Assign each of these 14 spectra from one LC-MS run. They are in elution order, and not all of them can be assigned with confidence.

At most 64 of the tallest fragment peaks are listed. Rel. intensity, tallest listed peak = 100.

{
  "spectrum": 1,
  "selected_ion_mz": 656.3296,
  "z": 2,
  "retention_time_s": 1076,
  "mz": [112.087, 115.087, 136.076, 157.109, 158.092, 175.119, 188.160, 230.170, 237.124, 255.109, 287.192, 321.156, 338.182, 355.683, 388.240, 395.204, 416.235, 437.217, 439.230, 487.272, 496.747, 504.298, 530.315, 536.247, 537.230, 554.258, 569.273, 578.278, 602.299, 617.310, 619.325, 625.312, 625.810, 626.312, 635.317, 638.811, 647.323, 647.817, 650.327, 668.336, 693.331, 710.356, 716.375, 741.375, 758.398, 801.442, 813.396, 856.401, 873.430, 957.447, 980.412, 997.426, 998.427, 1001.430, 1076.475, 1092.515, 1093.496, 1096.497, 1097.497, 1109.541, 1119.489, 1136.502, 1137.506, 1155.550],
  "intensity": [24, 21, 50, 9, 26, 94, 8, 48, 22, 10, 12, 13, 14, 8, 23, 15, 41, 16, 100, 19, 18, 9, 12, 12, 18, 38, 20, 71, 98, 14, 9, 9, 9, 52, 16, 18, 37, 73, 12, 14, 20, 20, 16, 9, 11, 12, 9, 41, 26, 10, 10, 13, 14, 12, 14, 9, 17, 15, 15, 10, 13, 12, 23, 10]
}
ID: [TMT6plex]-GEADRDTYR, probability 0.99
Mods: a TMT 6/10/11-plex tag on the N-terminus | Chemical formula: C51[13C]4H87N16[15N]O20 | Explained intensity: 62% | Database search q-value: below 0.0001 | Stretches of unproven order: none
Peak assignments: imm. R-NH3 (112.087); imm. Y (136.076); y_1-H2O (157.109); y_1-NH3 (158.092); y_1 (175.119); cleaved tag (230.170); b_1 (287.192); y_2-NH3 (321.156); y_2 (338.182); y_5++ (355.683); a_2 (388.240); b_2 (416.235); b_6++ (437.217); y_3 (439.230); b_3 (487.272); y_4-H2O (536.247); y_4-NH3 (537.230); y_4 (554.258); b_8++ (569.273); b_4 (602.299); parent-H2O++ (647.323); parent-NH3++ (647.817); y_5-NH3 (693.331); y_5 (710.356); b_5-NH3 (741.375); b_5 (758.398); b_6-NH3 (856.401); b_6 (873.430); b_7-NH3 (957.447)

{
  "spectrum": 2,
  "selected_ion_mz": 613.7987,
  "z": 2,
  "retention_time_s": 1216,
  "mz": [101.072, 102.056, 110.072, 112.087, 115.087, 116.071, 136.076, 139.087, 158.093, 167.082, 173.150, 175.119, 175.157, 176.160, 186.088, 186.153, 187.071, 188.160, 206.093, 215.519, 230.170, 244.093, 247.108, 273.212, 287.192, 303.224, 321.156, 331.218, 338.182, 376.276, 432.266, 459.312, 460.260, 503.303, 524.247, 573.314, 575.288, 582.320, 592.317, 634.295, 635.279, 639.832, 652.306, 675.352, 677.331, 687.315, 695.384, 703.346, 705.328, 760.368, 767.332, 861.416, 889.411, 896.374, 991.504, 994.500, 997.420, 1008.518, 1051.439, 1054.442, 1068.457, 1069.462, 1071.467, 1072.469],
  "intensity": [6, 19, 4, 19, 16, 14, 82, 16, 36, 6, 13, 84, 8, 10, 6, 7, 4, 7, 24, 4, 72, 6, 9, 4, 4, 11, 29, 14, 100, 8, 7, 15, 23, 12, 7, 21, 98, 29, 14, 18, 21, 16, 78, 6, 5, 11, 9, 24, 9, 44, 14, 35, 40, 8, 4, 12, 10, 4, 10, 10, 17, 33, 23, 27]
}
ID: [TMT6plex]-TEDQGEYR, probability 0.99
Mods: a TMT 6/10/11-plex tag on the N-terminus | Chemical formula: C48[13C]4H80N13[15N]O20 | Explained intensity: 67% | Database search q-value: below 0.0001 | Stretches of unproven order: none
Peak assignments: imm. Q (101.072); imm. E (102.056); imm. R-NH3 (112.087); imm. Y (136.076); y_1-NH3 (158.093); y_1 (175.119); internal-QG (186.088); internal-GE (187.071); cleaved tag (230.170); internal-DQ (244.093); a_1 (303.224); y_2-NH3 (321.156); b_1 (331.218); y_2 (338.182); a_2 (432.266); b_2 (460.260); y_4 (524.247); b_3 (575.288); y_5-H2O (634.295); y_5-NH3 (635.279); y_5 (652.306); a_4 (675.352); b_4 (703.346); b_5 (760.368); y_6 (767.332); a_6 (861.416); b_6 (889.411); y_7 (896.374)

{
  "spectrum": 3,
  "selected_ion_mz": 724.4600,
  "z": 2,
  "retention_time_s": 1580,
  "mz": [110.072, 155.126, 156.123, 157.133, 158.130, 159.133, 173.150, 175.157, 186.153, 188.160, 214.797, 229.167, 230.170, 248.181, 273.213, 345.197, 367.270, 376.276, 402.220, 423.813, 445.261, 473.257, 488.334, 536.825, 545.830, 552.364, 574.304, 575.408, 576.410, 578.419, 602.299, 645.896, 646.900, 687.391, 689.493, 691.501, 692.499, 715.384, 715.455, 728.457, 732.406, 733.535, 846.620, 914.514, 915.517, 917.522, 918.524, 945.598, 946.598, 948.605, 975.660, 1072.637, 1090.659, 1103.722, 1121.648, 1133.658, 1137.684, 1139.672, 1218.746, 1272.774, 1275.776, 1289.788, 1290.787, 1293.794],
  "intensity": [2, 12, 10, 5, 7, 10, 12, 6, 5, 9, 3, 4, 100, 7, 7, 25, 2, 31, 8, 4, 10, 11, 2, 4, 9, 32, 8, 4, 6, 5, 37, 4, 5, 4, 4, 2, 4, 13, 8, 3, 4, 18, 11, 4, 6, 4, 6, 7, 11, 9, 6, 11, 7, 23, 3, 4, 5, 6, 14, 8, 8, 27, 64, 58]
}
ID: [TMT6plex]-DGAEIK[TMT6plex]K[TMT6plex], probability 0.99
Mods: a TMT 6/10/11-plex tag on the N-terminus, a TMT 6/10/11-plex tag on K6 and a TMT 6/10/11-plex tag on K7 | Chemical formula: C56[13C]12H117N12[15N]3O18 | Explained intensity: 47% | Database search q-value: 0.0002 | Stretches of unproven order: none
Peak assignments: cleaved tag (230.170); b_1 (345.197); y_1 (376.276); b_2 (402.220); a_3 (445.261); b_3 (473.257); y_4++ (488.334); b_6++ (536.825); y_6++ (552.364); a_4 (574.304); b_4 (602.299); a_5 (687.391); b_5 (715.384); parent-H2O++ (715.455); y_2 (733.535); y_3 (846.620); y_4 (975.660); b_6 (1072.637); y_6 (1103.722)

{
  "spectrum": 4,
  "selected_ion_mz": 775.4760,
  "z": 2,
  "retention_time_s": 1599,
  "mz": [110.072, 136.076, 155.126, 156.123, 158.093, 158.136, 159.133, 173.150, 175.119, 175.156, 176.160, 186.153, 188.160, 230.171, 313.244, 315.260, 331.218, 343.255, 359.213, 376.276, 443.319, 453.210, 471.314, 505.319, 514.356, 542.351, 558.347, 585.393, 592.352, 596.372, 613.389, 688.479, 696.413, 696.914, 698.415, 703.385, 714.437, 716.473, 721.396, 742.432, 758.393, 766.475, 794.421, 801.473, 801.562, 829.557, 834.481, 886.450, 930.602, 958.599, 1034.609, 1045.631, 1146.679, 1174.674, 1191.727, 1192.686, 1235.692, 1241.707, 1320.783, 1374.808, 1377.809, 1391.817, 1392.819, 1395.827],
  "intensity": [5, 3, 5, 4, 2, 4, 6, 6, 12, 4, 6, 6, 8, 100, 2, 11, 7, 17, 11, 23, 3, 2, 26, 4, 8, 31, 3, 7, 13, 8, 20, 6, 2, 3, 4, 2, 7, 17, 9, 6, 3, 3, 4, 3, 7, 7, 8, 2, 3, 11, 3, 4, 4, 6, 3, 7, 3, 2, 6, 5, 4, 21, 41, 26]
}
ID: [TMT6plex]-EK[TMT6plex]LESEK[TMT6plex], probability 0.70; else [TMT6plex]-EK[TMT6plex]IESEK[TMT6plex], probability 0.30
The I/L forms fit the peaks equally well.
Peak assignments for the leading candidate: cleaved tag (230.171); a_1 (331.218); b_1 (359.213); y_1 (376.276); y_2 (505.319); y_3 (592.352); y_6++ (596.372); a_2 (688.479); y_4-H2O (703.385); b_2 (716.473); y_4 (721.396); parent-H2O++ (766.475); a_3 (801.562); b_3 (829.557); y_5 (834.481); a_4 (930.602); b_4 (958.599); b_5 (1045.631); a_6 (1146.679); b_6 (1174.674); y_6 (1191.727)

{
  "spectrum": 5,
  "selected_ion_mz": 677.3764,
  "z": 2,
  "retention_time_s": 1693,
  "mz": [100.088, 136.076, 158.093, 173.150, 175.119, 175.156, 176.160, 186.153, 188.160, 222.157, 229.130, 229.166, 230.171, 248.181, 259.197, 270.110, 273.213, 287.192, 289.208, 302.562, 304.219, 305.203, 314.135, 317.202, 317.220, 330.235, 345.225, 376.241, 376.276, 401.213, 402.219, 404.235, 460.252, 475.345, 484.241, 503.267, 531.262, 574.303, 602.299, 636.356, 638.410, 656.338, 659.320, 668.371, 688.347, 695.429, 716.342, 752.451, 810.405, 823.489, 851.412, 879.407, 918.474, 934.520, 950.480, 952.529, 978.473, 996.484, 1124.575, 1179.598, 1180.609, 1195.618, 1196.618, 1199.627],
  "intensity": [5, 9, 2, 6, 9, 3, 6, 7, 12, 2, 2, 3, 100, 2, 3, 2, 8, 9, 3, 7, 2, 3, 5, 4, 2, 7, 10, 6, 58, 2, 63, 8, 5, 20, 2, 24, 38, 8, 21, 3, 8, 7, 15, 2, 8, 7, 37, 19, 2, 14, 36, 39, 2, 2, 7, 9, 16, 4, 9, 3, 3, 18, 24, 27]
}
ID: [TMT6plex]-GDEAGGYVK[TMT6plex], probability 0.99
Mods: a TMT 6/10/11-plex tag on the N-terminus and a TMT 6/10/11-plex tag on K9 | Chemical formula: C54[13C]8H98N12[15N]2O19 | Explained intensity: 71% | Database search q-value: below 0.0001 | Stretches of unproven order: none
Peak assignments: imm. Y (136.076); cleaved tag (230.171); a_1 (259.197); b_1 (287.192); y_1 (376.276); b_2 (402.219); y_2 (475.345); a_3 (503.267); b_3 (531.262); a_4 (574.303); b_4 (602.299); y_3 (638.410); b_5 (659.320); parent-H2O++ (668.371); a_6 (688.347); y_4 (695.429); b_6 (716.342); y_5 (752.451); y_6 (823.489); a_7 (851.412); b_7 (879.407); y_7-H2O (934.520); a_8 (950.480); y_7 (952.529); b_8 (978.473)

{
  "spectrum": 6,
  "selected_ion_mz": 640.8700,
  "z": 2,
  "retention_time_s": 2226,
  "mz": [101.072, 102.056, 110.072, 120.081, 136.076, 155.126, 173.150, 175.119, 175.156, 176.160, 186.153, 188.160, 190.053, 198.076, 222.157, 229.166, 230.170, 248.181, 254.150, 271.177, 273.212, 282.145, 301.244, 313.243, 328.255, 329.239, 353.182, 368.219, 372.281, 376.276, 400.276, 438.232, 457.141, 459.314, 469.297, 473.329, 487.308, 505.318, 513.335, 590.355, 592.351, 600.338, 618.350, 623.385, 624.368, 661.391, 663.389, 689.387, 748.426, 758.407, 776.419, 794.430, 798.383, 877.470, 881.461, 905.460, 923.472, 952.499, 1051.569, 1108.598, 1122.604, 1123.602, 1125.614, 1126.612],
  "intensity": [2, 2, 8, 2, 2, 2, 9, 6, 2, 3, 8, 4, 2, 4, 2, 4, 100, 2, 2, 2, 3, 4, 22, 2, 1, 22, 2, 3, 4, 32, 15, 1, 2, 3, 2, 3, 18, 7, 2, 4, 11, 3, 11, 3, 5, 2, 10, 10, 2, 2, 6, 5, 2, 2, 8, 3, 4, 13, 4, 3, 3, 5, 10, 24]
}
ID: [TMT6plex]-VASMASEK[TMT6plex], probability 0.99
Mods: a TMT 6/10/11-plex tag on the N-terminus and a TMT 6/10/11-plex tag on K8 | Chemical formula: C49[13C]8H99N11[15N]2O17S | Explained intensity: 68% | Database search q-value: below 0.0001 | Stretches of unproven order: none
Peak assignments: imm. E (102.056); cleaved tag (230.170); a_1 (301.244); b_1 (329.239); a_2 (372.281); y_1 (376.276); b_2 (400.276); a_3 (459.314); b_3-H2O (469.297); b_3 (487.308); y_2 (505.318); a_4 (590.355); y_3 (592.351); b_4-H2O (600.338); b_4 (618.350); a_5 (661.391); y_4 (663.389); b_5 (689.387); a_6 (748.426); b_6-H2O (758.407); b_6 (776.419); y_5 (794.430); a_7 (877.470); y_6 (881.461); b_7 (905.460); y_7 (952.499)

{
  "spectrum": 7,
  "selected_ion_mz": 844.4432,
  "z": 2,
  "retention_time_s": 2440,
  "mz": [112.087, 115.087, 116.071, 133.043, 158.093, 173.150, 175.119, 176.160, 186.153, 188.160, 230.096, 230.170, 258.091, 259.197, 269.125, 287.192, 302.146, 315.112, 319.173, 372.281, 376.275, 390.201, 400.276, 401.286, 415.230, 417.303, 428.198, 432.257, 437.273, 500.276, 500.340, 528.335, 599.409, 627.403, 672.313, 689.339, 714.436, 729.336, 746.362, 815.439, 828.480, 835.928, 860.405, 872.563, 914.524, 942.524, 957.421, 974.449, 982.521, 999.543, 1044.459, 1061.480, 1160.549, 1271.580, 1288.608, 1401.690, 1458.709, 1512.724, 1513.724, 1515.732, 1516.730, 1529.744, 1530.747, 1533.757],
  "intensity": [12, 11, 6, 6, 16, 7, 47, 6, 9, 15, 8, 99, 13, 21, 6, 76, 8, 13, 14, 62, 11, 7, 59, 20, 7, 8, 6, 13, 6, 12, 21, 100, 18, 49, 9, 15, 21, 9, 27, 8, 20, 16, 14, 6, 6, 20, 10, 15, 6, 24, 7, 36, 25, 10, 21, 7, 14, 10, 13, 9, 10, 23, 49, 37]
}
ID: [TMT6plex]-GIQVSNNGPC[Carbamidomethyl]LGSR, probability 0.99
Mods: a TMT 6/10/11-plex tag on the N-terminus and carbamidomethylation on C10 | Chemical formula: C66[13C]4H119N22[15N]O23S | Explained intensity: 77% | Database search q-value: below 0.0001 | Stretches of unproven order: P9-C10, G12-S13
Peak assignments: imm. R-NH3 (112.087); imm. C(cam) (133.043); y_1-NH3 (158.093); y_1 (175.119); internal-PC[Carbamidomethyl]-CO (230.096); cleaved tag (230.170); internal-PC[Carbamidomethyl] (258.091); a_1 (259.197); internal-NGP (269.125); b_1 (287.192); y_3-NH3 (302.146); internal-GPC[Carbamidomethyl] (315.112); y_3 (319.173); a_2 (372.281); b_2 (400.276); y_4-NH3 (415.230); internal-GPC[Carbamidomethyl]L (428.198); y_4 (432.257); a_3 (500.340); b_3 (528.335); a_4 (599.409); b_4 (627.403); y_6-NH3 (672.313); y_6 (689.339); b_5 (714.436); y_7-NH3 (729.336); y_7 (746.362); b_6 (828.480); parent-NH3++ (835.928); y_8 (860.405); a_7 (914.524); b_7 (942.524); y_9-NH3 (957.421); y_9 (974.449); b_8-NH3 (982.521); b_8 (999.543); y_10-NH3 (1044.459); y_10 (1061.480); y_11 (1160.549); y_12-NH3 (1271.580); y_12 (1288.608); y_13 (1401.690)

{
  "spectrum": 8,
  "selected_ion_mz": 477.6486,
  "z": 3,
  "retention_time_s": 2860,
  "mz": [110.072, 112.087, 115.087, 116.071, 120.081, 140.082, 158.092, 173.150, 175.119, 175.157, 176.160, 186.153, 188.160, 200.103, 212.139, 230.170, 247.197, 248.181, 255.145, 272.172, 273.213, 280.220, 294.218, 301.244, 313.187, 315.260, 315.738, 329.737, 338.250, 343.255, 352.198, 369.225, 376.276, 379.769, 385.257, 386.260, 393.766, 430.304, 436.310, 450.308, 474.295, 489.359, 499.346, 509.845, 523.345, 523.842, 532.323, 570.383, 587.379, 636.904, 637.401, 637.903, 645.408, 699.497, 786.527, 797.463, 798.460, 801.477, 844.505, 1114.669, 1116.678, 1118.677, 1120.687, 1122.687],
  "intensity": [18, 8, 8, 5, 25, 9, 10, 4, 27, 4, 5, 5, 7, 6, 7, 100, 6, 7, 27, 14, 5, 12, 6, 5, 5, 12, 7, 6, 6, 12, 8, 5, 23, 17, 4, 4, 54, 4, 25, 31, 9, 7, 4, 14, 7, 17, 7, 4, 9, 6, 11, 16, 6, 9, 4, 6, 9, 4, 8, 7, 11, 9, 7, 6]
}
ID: [TMT6plex]-K[TMT6plex]AQLFLPR, probability 0.99
Mods: a TMT 6/10/11-plex tag on the N-terminus and a TMT 6/10/11-plex tag on K1 | Chemical formula: C62[13C]8H117N15[15N]2O14 | Explained intensity: 48% | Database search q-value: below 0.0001 | Stretches of unproven order: none
Peak assignments: imm. R-NH3 (112.087); imm. F (120.081); y_1-NH3 (158.092); y_1 (175.119); cleaved tag (230.170); y_2-NH3 (255.145); y_2 (272.172); b_1++ (294.218); internal-AQL (313.187); b_2++ (329.737); y_3 (385.257); b_3++ (393.766); b_4++ (450.308); b_5++ (523.842); y_4 (532.323); y_5 (645.408); b_3 (786.527); y_7 (844.505)

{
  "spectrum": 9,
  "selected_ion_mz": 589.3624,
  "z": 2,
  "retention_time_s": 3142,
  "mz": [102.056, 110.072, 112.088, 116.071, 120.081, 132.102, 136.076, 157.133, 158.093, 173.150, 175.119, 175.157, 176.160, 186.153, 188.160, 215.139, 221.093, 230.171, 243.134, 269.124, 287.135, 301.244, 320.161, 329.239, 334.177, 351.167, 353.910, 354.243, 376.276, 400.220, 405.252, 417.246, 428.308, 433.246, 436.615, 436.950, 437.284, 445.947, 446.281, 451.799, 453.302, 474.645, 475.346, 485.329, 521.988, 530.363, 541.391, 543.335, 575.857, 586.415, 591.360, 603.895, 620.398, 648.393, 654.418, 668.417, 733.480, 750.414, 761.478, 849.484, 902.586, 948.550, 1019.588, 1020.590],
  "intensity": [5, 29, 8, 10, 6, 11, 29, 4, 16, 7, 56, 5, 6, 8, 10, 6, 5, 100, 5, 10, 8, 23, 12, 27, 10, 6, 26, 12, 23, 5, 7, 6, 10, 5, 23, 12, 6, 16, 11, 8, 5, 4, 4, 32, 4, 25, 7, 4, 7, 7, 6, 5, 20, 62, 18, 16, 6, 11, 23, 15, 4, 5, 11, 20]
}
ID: [TMT6plex]-VVGYIIER, probability 0.99
Mods: a TMT 6/10/11-plex tag on the N-terminus | Chemical formula: C52[13C]4H93N12[15N]O14 | Explained intensity: 54% | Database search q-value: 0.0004 | Stretches of unproven order: I6-E7
Peak assignments: imm. E (102.056); imm. R-NH3 (112.088); imm. Y (136.076); y_1-NH3 (158.093); y_1 (175.119); cleaved tag (230.171); y_2-NH3 (287.135); a_1 (301.244); internal-VGY (320.161); b_1 (329.239); internal-GYI (334.177); y_3-NH3 (400.220); y_3 (417.246); b_2 (428.308); internal-VGYI (433.246); b_3 (485.329); a_4 (620.398); b_4 (648.393); a_5 (733.480); y_6 (750.414); b_5 (761.478); y_7 (849.484)

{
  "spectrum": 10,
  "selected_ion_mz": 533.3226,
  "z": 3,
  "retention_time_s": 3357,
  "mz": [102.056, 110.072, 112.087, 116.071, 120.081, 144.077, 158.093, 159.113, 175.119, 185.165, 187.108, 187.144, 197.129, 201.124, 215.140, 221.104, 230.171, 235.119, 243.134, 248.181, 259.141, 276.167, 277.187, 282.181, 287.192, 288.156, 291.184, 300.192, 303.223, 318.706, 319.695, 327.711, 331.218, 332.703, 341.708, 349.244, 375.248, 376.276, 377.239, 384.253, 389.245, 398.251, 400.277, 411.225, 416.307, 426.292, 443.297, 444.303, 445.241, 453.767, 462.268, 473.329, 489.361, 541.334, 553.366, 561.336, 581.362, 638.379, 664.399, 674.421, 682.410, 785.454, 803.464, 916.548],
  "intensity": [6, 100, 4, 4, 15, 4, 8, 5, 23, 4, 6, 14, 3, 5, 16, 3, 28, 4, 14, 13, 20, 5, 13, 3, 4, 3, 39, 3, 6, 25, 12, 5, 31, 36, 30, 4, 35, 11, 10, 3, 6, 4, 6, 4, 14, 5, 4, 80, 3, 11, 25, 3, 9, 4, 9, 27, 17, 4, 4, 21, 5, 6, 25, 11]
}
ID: [TMT6plex]-TLHTLEIVSVTR, probability 0.99
Mods: a TMT 6/10/11-plex tag on the N-terminus | Chemical formula: C68[13C]4H125N18[15N]O21 | Explained intensity: 77% | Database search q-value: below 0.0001 | Stretches of unproven order: S9-V10
Peak assignments: imm. E (102.056); imm. H (110.072); imm. R-NH3 (112.087); y_1-NH3 (158.093); internal-VS-CO (159.113); y_1 (175.119); internal-VS (187.108); internal-TL-CO (187.144); internal-TL-H2O (197.129); internal-VT (201.124); internal-TL (215.140); cleaved tag (230.171); internal-LE (243.134); y_2-NH3 (259.141); y_2 (276.167); b_3-H2O++ (282.181); internal-SVT (288.156); b_3++ (291.184); internal-IVS (300.192); a_1 (303.223); b_1 (331.218); b_4-H2O++ (332.703); b_4++ (341.708); b_5-H2O++ (389.245); b_5++ (398.251); a_2 (416.307); b_2-H2O (426.292); b_2 (444.303); y_4-NH3 (445.241); b_6-H2O++ (453.767); y_4 (462.268); a_3 (553.366); y_5 (561.336); b_3 (581.362); b_4-H2O (664.399); y_6 (674.421); b_4 (682.410); y_7-H2O (785.454); y_7 (803.464); y_8 (916.548)

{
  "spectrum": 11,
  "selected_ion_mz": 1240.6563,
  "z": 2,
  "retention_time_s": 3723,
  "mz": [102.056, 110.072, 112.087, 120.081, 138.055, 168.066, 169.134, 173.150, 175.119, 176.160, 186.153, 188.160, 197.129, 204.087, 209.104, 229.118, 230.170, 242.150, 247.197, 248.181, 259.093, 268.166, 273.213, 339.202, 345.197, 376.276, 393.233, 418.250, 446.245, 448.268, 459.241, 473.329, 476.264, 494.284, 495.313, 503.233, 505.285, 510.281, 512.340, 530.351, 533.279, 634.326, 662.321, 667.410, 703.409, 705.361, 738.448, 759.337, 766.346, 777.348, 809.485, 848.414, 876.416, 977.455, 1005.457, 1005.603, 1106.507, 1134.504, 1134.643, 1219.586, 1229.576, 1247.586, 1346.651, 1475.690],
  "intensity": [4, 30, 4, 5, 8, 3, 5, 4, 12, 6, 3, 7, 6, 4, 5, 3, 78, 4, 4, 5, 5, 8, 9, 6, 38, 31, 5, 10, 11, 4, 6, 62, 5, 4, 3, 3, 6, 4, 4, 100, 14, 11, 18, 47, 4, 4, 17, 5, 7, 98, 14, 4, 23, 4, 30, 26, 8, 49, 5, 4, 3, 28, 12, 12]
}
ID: [TMT6plex]-DTSEDVEELVEPVAAHGPK[TMT6plex], probability 0.99
Mods: a TMT 6/10/11-plex tag on the N-terminus and a TMT 6/10/11-plex tag on K19 | Chemical formula: C102[13C]8H176N24[15N]2O38 | Explained intensity: 87% | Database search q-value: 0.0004 | Stretches of unproven order: P12-V13
Peak assignments: imm. E (102.056); imm. H (110.072); internal-PV-CO (169.134); internal-PV (197.129); internal-AH (209.104); internal-VE (229.118); cleaved tag (230.170); internal-VAA (242.150); internal-EE (259.093); internal-PVA (268.166); internal-PVAA (339.202); b_1 (345.197); y_1 (376.276); a_2 (418.250); b_2 (446.245); y_2 (473.329); internal-PVAAH (476.264); a_3 (505.285); y_3-H2O (512.340); y_3 (530.351); b_3 (533.279); a_4 (634.326); b_4 (662.321); y_4 (667.410); y_5 (738.448); b_5-H2O (759.337); b_5 (777.348); y_6 (809.485); b_6 (876.416); b_7 (1005.457); y_8 (1005.603); a_8 (1106.507); b_8 (1134.504); y_9 (1134.643); a_9 (1219.586); b_9-H2O (1229.576); b_9 (1247.586); b_10 (1346.651); b_11 (1475.690)

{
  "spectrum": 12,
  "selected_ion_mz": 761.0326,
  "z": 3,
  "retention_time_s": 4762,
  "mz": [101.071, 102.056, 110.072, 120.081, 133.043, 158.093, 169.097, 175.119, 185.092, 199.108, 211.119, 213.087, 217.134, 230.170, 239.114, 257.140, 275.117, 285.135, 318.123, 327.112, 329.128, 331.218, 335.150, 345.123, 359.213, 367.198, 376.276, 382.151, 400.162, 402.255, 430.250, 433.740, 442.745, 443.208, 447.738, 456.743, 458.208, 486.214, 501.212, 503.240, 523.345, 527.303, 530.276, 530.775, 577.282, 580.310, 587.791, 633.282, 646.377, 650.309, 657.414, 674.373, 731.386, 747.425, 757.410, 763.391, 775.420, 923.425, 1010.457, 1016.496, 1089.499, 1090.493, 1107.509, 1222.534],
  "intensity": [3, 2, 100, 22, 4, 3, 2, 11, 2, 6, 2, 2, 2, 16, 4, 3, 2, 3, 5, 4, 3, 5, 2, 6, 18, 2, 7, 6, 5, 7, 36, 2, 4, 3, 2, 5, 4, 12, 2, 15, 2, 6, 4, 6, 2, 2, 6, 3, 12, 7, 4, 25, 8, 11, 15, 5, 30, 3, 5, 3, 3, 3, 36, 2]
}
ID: [TMT6plex]-EAPFTHFDPSC[Carbamidomethyl]LFPAC[Carbamidomethyl]R, probability 0.99
Mods: a TMT 6/10/11-plex tag on the N-terminus, carbamidomethylation on C11 and carbamidomethylation on C16 | Chemical formula: C100[13C]4H150N25[15N]O28S2 | Explained intensity: 88% | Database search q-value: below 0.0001 | Stretches of unproven order: P14-A15
Peak assignments: imm. E (102.056); imm. H (110.072); imm. F (120.081); imm. C(cam) (133.043); y_1-NH3 (158.093); internal-AP (169.097); y_1 (175.119); internal-PS (185.092); internal-TH-CO (211.119); internal-DP (213.087); cleaved tag (230.170); internal-TH (239.114); internal-HF-CO (257.140); internal-HF (285.135); y_2-NH3 (318.123); internal-PSC[Carbamidomethyl]-H2O (327.112); internal-PAC[Carbamidomethyl] (329.128); a_1 (331.218); y_2 (335.150); internal-PSC[Carbamidomethyl] (345.123); b_1 (359.213); internal-HFD (400.162); a_2 (402.255); b_2 (430.250); b_6-H2O++ (447.738); b_6++ (456.743); internal-PSC[Carbamidomethyl]L (458.208); y_4-NH3 (486.214); internal-THFD (501.212); y_4 (503.240); b_3 (527.303); b_7++ (530.276); b_8++ (587.791); y_5-NH3 (633.282); a_4 (646.377); y_5 (650.309); b_4 (674.373); a_5 (747.425); b_5-H2O (757.410); y_6 (763.391); b_5 (775.420); y_7 (923.425); y_8 (1010.457); y_9-H2O (1089.499); y_9-H2O 13C (1090.493); y_9 (1107.509); y_10 (1222.534)

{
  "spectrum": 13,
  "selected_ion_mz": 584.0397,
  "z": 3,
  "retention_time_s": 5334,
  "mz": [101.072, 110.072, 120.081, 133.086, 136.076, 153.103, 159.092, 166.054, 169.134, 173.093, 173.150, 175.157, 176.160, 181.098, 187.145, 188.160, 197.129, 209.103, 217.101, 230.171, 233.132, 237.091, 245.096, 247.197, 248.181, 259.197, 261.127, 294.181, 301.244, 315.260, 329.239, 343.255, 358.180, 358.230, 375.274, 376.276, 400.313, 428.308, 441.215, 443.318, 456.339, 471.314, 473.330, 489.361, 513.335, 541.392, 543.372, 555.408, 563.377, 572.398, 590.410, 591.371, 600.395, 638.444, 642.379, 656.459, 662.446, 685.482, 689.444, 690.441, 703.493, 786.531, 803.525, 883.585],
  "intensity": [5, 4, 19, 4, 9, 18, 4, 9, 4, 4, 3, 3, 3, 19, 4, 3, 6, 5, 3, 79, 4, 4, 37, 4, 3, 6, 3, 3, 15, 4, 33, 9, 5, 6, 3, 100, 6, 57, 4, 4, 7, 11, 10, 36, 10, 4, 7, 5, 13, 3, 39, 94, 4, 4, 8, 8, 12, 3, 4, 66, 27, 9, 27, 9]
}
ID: [TMT6plex]-VVYVLPM[Oxidation]LTIK[TMT6plex], probability 0.99
Mods: a TMT 6/10/11-plex tag on the N-terminus, oxidation on M7 and a TMT 6/10/11-plex tag on K11 | Chemical formula: C78[13C]8H146N14[15N]2O19S | Explained intensity: 74% | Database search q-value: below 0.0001 | Stretches of unproven order: P6-M7
Peak assignments: imm. Y (136.076); internal-PM[Oxidation]-CO (217.101); cleaved tag (230.171); internal-M[Oxidation]L-CO (233.132); internal-PM[Oxidation] (245.096); internal-M[Oxidation]L (261.127); a_1 (301.244); b_1 (329.239); internal-LPM[Oxidation] (358.180); y_1 (376.276); a_2 (400.313); b_2 (428.308); y_2 (489.361); a_3 (563.377); y_3-H2O (572.398); y_3 (590.410); b_3 (591.371); a_4 (662.446); y_4-H2O (685.482); b_4 (690.441); y_4 (703.493); y_5-CH4SO (786.531); b_5 (803.525); y_6-CH4SO (883.585)

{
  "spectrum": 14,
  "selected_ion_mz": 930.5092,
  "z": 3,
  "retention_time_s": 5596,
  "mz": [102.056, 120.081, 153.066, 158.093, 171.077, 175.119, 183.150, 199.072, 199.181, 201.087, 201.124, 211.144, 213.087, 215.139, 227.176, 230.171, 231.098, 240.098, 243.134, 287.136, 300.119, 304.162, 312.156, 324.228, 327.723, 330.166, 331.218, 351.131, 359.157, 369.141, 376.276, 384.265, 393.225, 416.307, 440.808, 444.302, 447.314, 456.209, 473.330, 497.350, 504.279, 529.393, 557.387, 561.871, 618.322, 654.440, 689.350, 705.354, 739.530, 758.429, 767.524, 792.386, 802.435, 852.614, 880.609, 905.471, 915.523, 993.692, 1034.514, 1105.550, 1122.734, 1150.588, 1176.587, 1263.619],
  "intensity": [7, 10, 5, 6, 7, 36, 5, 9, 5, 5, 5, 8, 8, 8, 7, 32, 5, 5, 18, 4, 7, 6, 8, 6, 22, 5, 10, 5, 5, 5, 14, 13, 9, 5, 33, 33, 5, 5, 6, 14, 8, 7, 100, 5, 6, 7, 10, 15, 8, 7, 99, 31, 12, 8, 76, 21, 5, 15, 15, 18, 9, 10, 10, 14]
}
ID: [TMT6plex]-TLLPLLLESSTESAAEISSNSLER, probability 0.99
Mods: a TMT 6/10/11-plex tag on the N-terminus | Chemical formula: C117[13C]4H206N29[15N]O44 | Explained intensity: 76% | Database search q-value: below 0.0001 | Stretches of unproven order: S9-E12, S21-L22
Peak assignments: imm. E (102.056); y_1-NH3 (158.093); y_1 (175.119); internal-LP-CO (183.150); internal-LL-CO (199.181); internal-AE (201.087); internal-IS (201.124); internal-LP (211.144); internal-TE-H2O (213.087); internal-LE-CO (215.139); internal-LL (227.176); cleaved tag (230.171); internal-TE (231.098); internal-LE (243.134); y_2-NH3 (287.136); y_2 (304.162); internal-LES-H2O (312.156); internal-LLP (324.228); internal-LES (330.166); b_1 (331.218); internal-ESAA (359.157); a_2 (416.307); b_2 (444.302); y_4 (504.279); a_3 (529.393); b_3 (557.387); y_5 (618.322); b_4 (654.440); y_6 (705.354); a_5 (739.530); b_5 (767.524); y_7 (792.386); a_6 (852.614); b_6 (880.609); y_8 (905.471); b_7 (993.692); y_9 (1034.514); y_10 (1105.550); b_8 (1122.734); y_11 (1176.587); y_12 (1263.619)

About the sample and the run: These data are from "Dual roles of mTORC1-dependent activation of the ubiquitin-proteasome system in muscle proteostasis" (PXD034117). The biological source of the sample is Mus musculus. Proteolysis was carried out with trypsin. The peptides were measured on Q Exactive HF.